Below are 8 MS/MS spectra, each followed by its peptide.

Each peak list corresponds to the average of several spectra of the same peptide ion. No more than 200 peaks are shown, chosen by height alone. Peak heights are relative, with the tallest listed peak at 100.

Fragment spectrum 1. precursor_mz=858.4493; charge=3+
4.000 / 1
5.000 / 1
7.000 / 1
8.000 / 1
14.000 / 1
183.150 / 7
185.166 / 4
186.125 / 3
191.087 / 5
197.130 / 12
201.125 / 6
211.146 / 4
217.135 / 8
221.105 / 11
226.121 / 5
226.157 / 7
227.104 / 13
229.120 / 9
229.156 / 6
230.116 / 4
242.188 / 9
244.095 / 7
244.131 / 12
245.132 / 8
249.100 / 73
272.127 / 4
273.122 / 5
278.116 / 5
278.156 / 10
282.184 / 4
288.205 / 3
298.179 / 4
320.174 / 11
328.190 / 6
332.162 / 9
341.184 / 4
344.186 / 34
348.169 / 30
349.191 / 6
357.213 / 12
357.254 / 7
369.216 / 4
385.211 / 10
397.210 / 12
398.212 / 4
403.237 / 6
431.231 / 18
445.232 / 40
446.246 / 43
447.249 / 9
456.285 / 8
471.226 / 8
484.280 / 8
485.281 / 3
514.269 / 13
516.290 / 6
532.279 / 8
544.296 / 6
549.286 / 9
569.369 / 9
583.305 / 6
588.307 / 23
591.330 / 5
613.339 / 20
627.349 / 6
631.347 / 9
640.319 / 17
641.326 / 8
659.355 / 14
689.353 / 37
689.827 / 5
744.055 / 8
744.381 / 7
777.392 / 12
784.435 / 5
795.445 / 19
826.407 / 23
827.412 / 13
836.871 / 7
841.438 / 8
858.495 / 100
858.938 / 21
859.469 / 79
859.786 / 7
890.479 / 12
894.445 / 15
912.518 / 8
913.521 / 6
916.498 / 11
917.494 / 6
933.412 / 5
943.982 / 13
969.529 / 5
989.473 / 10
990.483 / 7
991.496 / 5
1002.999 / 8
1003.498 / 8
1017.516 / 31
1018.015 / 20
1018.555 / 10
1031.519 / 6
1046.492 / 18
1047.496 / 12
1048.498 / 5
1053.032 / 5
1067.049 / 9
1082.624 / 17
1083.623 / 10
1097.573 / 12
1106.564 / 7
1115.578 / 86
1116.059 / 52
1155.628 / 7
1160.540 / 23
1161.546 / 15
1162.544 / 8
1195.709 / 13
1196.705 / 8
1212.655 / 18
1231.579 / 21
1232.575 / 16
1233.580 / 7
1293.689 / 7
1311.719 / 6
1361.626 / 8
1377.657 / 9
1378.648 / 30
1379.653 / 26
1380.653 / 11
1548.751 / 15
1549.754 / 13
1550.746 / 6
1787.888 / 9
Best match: IKDLVASGQLGIFANGYWGHPAMK
P(correct): 0.99
Fragment matches: y4 at 446.25 | y12 at 1378.65 | y12 iso1 at 1379.65 | y7 at 826.41 | y10 at 1160.54 | y11 at 1231.58 | y9 at 1046.49 | y6 at 640.32 | b11 at 1082.62 | y11 iso1 at 1232.58 | y10 iso1 at 1161.55 | y14 at 1548.75 | b12 at 1195.71 | y14 iso1 at 1549.75 | y7 iso1 at 827.41 | y9 iso1 at 1047.50 | b3 at 357.21 | y12 iso2 at 1380.65 | b11 iso1 at 1083.62 | y8 at 989.47 | y2 at 278.16 | b5 at 569.37 | b2 at 242.19 | y4 iso1 at 447.25 | y3-NH3 at 332.16 | y19++ at 1003.00 | y19++ iso1 at 1003.50 | b12 iso1 at 1196.71 | y10 iso2 at 1162.54 | b9 at 912.52 | y6 iso1 at 641.33 | y12-NH3 at 1361.63 | internal KDLV at 456.29 | y8 iso1 at 990.48 | y11 iso2 at 1233.58 | internal DLV at 328.19 | y5 at 583.31 | y14 iso2 at 1550.75 | b9 iso1 at 913.52 | y3 at 349.19 | y12++ at 689.83 | y9 iso2 at 1048.50 | y8 iso2 at 991.50 | internal SGQ at 273.12

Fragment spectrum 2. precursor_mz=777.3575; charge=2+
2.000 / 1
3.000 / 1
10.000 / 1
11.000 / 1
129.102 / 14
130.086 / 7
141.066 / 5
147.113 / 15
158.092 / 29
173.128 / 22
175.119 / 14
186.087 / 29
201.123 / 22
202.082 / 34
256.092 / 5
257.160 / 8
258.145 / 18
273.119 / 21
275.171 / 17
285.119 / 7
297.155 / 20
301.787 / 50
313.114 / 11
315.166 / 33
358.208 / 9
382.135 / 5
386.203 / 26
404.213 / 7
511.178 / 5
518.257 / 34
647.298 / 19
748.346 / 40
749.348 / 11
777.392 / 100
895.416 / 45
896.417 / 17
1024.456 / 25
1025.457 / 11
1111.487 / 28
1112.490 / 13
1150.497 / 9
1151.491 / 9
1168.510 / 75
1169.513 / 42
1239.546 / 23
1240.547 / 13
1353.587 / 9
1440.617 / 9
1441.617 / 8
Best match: ISNAGSEFTENEQK
P(correct): 0.99
Fragment matches: y10 at 1168.51 | y7 at 895.42 | y10 iso1 at 1169.51 | y6 at 748.35 | internal SN at 202.08 | y4 at 518.26 | b3 at 315.17 | internal NA-CO at 158.09 | internal NA at 186.09 | y9 at 1111.49 | b4 at 386.20 | y8 at 1024.46 | y11 at 1239.55 | b2 at 201.12 | a2 at 173.13 | internal SNA at 273.12 | b3-H2O at 297.16 | y5 at 647.30 | y2-NH3 at 258.15 | y7 iso1 at 896.42 | y2 at 275.17 | y1 at 147.11 | y1-H2O at 129.10 | y11 iso1 at 1240.55 | y9 iso1 at 1112.49 | y8 iso1 at 1025.46 | y6 iso1 at 749.35 | y13 at 1440.62 | y10-NH3 at 1151.49 | b11 at 1150.50 | y12 at 1353.59 | a4 at 358.21 | y2-H2O at 257.16 | y13 iso1 at 1441.62 | y1-NH3 at 130.09 | y3 at 404.21

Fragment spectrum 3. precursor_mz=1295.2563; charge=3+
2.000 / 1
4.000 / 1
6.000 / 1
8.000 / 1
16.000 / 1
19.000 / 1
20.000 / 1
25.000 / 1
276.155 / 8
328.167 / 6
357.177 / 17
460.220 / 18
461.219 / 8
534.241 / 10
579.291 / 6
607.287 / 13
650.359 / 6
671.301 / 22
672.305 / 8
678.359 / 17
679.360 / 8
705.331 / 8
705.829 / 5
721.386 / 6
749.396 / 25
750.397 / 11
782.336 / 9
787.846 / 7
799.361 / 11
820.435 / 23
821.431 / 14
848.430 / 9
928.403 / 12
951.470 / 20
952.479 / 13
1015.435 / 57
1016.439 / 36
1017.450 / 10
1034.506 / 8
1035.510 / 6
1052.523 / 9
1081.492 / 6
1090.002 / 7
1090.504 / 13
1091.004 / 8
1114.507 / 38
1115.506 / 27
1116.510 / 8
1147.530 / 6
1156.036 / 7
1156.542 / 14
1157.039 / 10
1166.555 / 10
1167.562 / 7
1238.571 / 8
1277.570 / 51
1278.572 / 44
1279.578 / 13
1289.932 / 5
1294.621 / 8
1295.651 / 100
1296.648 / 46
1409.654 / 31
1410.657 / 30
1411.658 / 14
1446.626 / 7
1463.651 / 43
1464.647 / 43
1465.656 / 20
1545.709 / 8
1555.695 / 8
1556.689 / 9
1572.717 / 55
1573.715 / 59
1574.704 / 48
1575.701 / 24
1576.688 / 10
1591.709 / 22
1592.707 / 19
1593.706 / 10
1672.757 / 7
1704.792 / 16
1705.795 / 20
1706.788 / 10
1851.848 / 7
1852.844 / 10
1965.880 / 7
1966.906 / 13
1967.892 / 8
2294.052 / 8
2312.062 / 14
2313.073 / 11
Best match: INELAHAAMTNQDYPTFN[Deamidated]FLQWYVSEQHEEEK
P(correct): 0.99
Fragment matches: b14 iso1 at 1573.72 | y8 at 1015.44 | b14 at 1572.72 | y10 at 1277.57 | b14 iso2 at 1574.70 | y10 iso1 at 1278.57 | y11 iso1 at 1464.65 | y11 at 1463.65 | y9 at 1114.51 | y8 iso1 at 1016.44 | b13 at 1409.65 | b13 iso1 at 1410.66 | y9 iso1 at 1115.51 | b7 at 749.40 | b14 iso3 at 1575.70 | b8 at 820.44 | y12 at 1591.71 | y5 at 671.30 | y11 iso2 at 1465.66 | y13 iso1 at 1705.80 | b9 at 951.47 | y12 iso1 at 1592.71 | b6 at 678.36 | b3 at 357.18 | y13 at 1704.79 | y18++ at 1156.54 | y18 at 2312.06 | b13 iso2 at 1411.66 | b8 iso1 at 821.43 | b19++ at 1090.50 | b9 iso1 at 952.48 | y10 iso2 at 1279.58 | y7 at 928.40 | y6 at 799.36 | y18 iso1 at 2313.07 | b7 iso1 at 750.40 | y12 iso2 at 1593.71 | y8 iso2 at 1017.45 | y4 at 534.24 | y18++ iso1 at 1157.04 | y13 iso2 at 1706.79 | y14 iso1 at 1852.84 | b10 at 1052.52 | b14-NH3 iso1 at 1556.69 | y6-NH3 at 782.34 | b19++ iso1 at 1091.00 | y5 iso1 at 672.31 | b6 iso1 at 679.36 | y2 at 276.16 | y18-H2O at 2294.05 | b10-H2O at 1034.51 | y9 iso2 at 1116.51 | b13++ at 705.33 | b14-NH3 at 1555.70 | y11-NH3 at 1446.63 | y14 at 1851.85 | y12-NH3++ at 787.85 | a6 at 650.36 | y18-H2O++ at 1147.53 | b10-H2O iso1 at 1035.51 | b19-H2O++ at 1081.49 | b13++ iso1 at 705.83

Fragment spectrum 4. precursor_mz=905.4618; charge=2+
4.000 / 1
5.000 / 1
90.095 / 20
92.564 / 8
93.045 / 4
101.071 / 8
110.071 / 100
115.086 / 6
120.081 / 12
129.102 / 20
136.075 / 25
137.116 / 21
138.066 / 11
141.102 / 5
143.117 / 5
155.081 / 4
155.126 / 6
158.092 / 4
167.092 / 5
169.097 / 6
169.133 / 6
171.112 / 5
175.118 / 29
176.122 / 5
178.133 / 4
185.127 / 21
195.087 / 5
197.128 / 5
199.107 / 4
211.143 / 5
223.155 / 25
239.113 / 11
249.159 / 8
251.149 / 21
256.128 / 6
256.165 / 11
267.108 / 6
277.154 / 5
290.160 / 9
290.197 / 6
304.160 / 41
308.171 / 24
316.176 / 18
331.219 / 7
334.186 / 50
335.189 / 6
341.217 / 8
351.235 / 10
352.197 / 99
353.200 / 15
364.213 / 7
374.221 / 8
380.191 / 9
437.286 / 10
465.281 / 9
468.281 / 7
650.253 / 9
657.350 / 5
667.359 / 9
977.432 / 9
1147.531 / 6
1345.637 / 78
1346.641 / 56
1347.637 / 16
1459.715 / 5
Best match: ITHLPTGIVVECQDER
P(correct): 0.90
Fragment matches: imm H at 110.07 | b3 at 352.20 | y12 at 1345.64 | y12 iso1 at 1346.64 | b3-H2O at 334.19 | y2 at 304.16 | y1 at 175.12 | internal HL-CO at 223.16 | internal HL at 251.15 | y12 iso2 at 1347.64 | b3 iso1 at 353.20 | internal TH at 239.11 | a4 at 437.29 | y5 at 650.25 | y8 at 977.43 | b4 at 465.28 | imm Q at 101.07 | internal PTGIV at 468.28 | b3-H2O iso1 at 335.19 | internal PTG at 256.13 | y10 at 1147.53 | internal LP at 211.14 | internal GI at 171.11 | internal GI-CO at 143.12 | b2-H2O at 197.13 | y1 iso1 at 176.12 | y1-NH3 at 158.09 | internal PT at 199.11

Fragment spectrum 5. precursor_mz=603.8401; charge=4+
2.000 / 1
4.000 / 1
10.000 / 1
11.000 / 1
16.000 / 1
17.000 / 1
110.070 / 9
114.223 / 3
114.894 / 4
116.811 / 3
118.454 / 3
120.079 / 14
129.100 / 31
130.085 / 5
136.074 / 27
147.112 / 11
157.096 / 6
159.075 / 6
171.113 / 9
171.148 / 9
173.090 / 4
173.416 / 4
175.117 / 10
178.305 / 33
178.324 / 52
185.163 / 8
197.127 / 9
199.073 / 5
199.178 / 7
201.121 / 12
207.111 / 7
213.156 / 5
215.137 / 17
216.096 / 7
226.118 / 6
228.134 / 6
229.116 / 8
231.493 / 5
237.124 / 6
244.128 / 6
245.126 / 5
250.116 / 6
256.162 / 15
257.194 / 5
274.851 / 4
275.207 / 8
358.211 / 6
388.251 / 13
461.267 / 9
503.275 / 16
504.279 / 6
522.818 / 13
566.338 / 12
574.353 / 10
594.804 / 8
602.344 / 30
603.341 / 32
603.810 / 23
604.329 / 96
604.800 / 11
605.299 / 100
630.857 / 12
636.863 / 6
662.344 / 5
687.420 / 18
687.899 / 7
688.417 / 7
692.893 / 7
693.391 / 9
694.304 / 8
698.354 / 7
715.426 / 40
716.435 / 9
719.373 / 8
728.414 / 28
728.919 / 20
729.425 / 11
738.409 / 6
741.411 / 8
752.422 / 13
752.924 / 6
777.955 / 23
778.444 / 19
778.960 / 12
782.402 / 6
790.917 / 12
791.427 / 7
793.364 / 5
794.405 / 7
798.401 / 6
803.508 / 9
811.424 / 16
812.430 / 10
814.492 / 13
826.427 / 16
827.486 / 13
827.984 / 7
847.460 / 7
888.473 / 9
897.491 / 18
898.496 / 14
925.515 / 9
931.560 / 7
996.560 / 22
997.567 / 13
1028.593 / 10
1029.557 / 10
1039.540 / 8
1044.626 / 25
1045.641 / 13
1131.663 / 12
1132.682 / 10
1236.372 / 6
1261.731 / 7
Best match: INKPETGAVELESPFILLADKK
P(correct): 0.99
Fragment matches: y1-H2O at 129.10 | y9 at 1044.63 | y6 at 687.42 | b8 at 811.42 | imm F at 120.08 | y9 iso1 at 1045.64 | y9++ at 522.82 | y11++ at 630.86 | y10++ at 566.34 | y10 at 1131.66 | y1 at 147.11 | y5 at 574.35 | y10 iso1 at 1132.68 | b8 iso1 at 812.43 | y4 at 461.27 | b10 at 1039.54 | y2 at 275.21 | b8-NH3 at 794.41 | y6 iso1 at 688.42 | b2 at 228.13 | b15-NH3++ at 798.40 | y2-H2O at 257.19 | y1-NH3 at 130.09

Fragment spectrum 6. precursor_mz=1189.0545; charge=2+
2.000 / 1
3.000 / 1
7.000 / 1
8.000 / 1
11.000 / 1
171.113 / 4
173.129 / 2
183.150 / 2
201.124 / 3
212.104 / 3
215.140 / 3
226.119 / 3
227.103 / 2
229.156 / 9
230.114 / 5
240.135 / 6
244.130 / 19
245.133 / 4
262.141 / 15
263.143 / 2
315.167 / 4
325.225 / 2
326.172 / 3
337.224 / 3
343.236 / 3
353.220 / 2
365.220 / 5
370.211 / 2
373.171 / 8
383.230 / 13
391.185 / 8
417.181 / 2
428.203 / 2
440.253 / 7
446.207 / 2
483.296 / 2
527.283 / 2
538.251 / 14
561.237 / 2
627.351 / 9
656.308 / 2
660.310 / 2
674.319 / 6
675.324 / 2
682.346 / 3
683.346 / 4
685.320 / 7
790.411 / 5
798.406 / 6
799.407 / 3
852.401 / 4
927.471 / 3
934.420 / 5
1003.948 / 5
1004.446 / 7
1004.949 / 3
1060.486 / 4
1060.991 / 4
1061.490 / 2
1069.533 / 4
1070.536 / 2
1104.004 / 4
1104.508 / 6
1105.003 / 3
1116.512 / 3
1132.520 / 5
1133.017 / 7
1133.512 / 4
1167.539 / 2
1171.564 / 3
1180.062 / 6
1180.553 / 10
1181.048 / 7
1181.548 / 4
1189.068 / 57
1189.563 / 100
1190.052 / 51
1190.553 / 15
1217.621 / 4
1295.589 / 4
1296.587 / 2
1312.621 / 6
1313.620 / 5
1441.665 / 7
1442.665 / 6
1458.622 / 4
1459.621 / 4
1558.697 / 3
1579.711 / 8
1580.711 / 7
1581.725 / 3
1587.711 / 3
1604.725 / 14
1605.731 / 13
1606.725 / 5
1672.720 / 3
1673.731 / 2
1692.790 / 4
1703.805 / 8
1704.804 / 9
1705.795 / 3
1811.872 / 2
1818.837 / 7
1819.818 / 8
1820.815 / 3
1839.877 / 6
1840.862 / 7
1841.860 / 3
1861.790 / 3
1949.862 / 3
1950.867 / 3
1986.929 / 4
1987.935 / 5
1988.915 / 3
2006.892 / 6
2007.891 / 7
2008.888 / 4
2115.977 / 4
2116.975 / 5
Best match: IGSLGMDVYENERDLFFEDK
P(correct): 0.99
Fragment matches: parent++ iso1 at 1189.56 | parent++ at 1189.07 | parent++ iso2 at 1190.05 | y2-H2O at 244.13 | parent++ iso3 at 1190.55 | y2 at 262.14 | y12 at 1604.73 | y4 at 538.25 | y12 iso1 at 1605.73 | parent-NH3++ at 1180.55 | y13 iso1 at 1704.80 | y14 iso1 at 1819.82 | y13 at 1703.81 | b14 at 1579.71 | y3 at 391.19 | y3-H2O at 373.17 | y14 at 1818.84 | y16 iso1 at 2007.89 | y11 at 1441.67 | y5 at 685.32 | y19++ iso1 at 1133.02 | parent-NH3++ iso1 at 1181.05 | b14 iso1 at 1580.71 | b16 iso1 at 1840.86 | y16++ iso1 at 1004.45 | y10 at 1312.62 | b3-H2O at 240.14 | y11 iso1 at 1442.67 | y18++ iso1 at 1104.51 | y6 at 798.41 | b16 at 1839.88 | y16 at 2006.89 | b7 at 674.32 | parent-H2O++ at 1180.06 | y16++ at 1003.95 | y10 iso1 at 1313.62 | y19++ at 1132.52 | y12 iso2 at 1606.73 | b18 iso1 at 2116.98 | b17 iso1 at 1987.94 | y8 at 1069.53 | parent-NH3++ iso2 at 1181.55 | y18++ at 1104.00 | y2-H2O iso1 at 245.13 | y19++ iso2 at 1133.51 | b15 at 1692.79 | y17++ iso1 at 1060.99 | b17 at 1986.93 | b18 at 2115.98 | b2 at 171.11 | y13++ at 852.40 | y10-NH3 at 1295.59 | y16 iso2 at 2008.89 | y17++ at 1060.49 | internal GSLG at 315.17 | y13 iso2 at 1705.80 | y14 iso2 at 1820.82 | y18++ iso2 at 1105.00 | b16 iso2 at 1841.86 | y16++ iso2 at 1004.95 | y6 iso1 at 799.41 | y15 iso1 at 1950.87 | y15 at 1949.86 | b17 iso2 at 1988.92 | y12-NH3 at 1587.71 | b14 iso2 at 1581.73 | internal SL at 201.12 | y17++ iso2 at 1061.49 | a16 at 1811.87 | y10-NH3 iso1 at 1296.59 | y8 iso1 at 1070.54 | internal VY at 263.14 | b7 iso1 at 675.32 | b7-H2O at 656.31 | internal SL-CO at 173.13 | internal LGMD at 417.18 | b4-H2O at 353.22

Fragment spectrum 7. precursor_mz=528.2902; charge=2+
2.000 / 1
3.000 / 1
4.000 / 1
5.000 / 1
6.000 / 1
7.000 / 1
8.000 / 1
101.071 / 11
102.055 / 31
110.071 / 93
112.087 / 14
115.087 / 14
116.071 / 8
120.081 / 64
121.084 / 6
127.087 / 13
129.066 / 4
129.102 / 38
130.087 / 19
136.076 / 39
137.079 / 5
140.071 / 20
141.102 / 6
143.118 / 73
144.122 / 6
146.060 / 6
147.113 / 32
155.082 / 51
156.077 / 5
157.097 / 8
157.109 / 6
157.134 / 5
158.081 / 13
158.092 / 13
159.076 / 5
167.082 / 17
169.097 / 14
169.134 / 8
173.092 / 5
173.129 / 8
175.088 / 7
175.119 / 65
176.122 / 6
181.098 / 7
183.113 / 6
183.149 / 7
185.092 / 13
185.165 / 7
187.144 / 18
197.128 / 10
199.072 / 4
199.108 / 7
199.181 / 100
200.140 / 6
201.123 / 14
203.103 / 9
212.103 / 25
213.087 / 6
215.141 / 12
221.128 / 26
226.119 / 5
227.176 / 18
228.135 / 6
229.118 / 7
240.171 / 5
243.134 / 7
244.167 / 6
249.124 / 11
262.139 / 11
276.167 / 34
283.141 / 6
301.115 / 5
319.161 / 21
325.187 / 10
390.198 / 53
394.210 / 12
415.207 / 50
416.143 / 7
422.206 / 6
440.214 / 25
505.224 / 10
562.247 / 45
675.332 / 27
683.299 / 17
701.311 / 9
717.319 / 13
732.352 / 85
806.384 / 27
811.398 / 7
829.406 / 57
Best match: IIPGLGDAGDK
P(correct): 0.99
Fragment matches: a2 at 199.18 | y8 at 732.35 | y9 at 829.41 | y4 at 390.20 | y9++ at 415.21 | y6 at 562.25 | y1-H2O at 129.10 | y1 at 147.11 | y7 at 675.33 | internal PGLGD at 440.21 | y3 at 319.16 | y1-NH3 at 130.09 | b2 at 227.18 | y2 at 262.14 | y5 at 505.22 | internal PGLG at 325.19 | y9-H2O at 811.40 | internal GLG at 228.14 | internal GDAG at 301.12

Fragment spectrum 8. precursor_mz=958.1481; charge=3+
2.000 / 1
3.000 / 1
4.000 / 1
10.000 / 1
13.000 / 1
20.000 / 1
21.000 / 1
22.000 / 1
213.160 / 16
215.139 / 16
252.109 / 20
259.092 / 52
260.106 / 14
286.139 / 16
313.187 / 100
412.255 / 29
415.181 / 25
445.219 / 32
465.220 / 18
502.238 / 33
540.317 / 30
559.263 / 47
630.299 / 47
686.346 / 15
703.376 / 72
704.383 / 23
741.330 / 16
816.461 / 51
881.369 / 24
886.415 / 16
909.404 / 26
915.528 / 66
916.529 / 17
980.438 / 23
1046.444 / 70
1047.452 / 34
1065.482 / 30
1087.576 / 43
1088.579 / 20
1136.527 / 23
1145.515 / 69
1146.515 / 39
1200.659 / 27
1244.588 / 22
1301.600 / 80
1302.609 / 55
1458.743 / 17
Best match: IAQVQYLVDGLEEIGVVC[Carbamidomethyl]QQAGGHAAF
P(correct): 0.99
Fragment matches: b3 at 313.19 | y13 at 1301.60 | b6 at 703.38 | y10 at 1046.44 | y11 at 1145.52 | b8 at 915.53 | y13 iso1 at 1302.61 | internal EE at 259.09 | b7 at 816.46 | y7 at 630.30 | y6 at 559.26 | b10 at 1087.58 | y11 iso1 at 1146.52 | y10 iso1 at 1047.45 | y5 at 502.24 | y4 at 445.22 | b5 at 540.32 | b4 at 412.26 | b11 at 1200.66 | internal DGLE at 415.18 | b6 iso1 at 704.38 | y12 at 1244.59 | internal GGH at 252.11 | b10 iso1 at 1088.58 | b8 iso1 at 916.53 | b13 at 1458.74 | internal DGL at 286.14 | y8-NH3 at 741.33 | internal LV at 213.16 | y9 at 886.42 | b6-NH3 at 686.35 | internal VC[Carbamidomethyl] at 260.11

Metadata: Material from Escherichia coli was analysed. Fragmentation mode: HCD.